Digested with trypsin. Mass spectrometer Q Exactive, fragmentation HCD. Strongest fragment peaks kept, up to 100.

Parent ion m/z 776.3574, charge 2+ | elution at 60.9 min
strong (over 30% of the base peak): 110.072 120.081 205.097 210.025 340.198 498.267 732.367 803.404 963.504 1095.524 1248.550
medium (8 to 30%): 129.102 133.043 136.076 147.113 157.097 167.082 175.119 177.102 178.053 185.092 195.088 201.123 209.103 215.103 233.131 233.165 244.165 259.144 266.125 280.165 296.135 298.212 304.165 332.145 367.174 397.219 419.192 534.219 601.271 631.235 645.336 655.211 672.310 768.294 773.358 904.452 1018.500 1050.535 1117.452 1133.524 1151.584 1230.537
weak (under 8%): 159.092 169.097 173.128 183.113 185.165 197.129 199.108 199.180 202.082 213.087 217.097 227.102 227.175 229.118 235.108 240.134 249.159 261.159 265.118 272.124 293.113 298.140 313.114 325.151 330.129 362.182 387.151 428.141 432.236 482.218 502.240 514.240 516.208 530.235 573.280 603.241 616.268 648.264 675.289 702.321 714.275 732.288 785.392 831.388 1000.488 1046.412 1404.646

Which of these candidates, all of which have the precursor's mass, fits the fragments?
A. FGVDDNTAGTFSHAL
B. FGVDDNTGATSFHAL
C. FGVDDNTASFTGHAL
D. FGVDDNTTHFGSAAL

C; FGVDDNTASFTGHAL. b and y ions with a match: 14 for A, 13 for B, 17 for C and 12 for D.

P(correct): 99%
Peak labels: 340.198: y3, 397.219: y4, 498.267: y5, 645.336: y6, 732.367: y7, 803.404: y8, 904.452: y9, 1018.500: y10, 1133.524: y11, 1248.550: y12, 1404.646: y14, 205.097: b2, 304.165: b3, 419.192: b4, 534.219: b5, 648.264: b6, 675.289: b13^2, 785.392: y8-18, 1000.488: y10-18, 1230.537: y12-18, 616.268: y12-17^2, 516.208: b5-18, 631.235: b6-17, 732.288: b7-17, 177.102: a2, 129.102: int. GV-28, 157.097: int. GV, 195.088: int. GH, 209.103: int. HA, 215.103: int. VD, 217.097: int. SF-18, 235.108: int. SF, 266.125: int. GHA, 272.124: int. GVD, 296.135: int. TGH, 330.129: int. VDD, 367.174: int. TGHA, 387.151: int. GVDD, 110.072: imm. H, 120.081: imm. F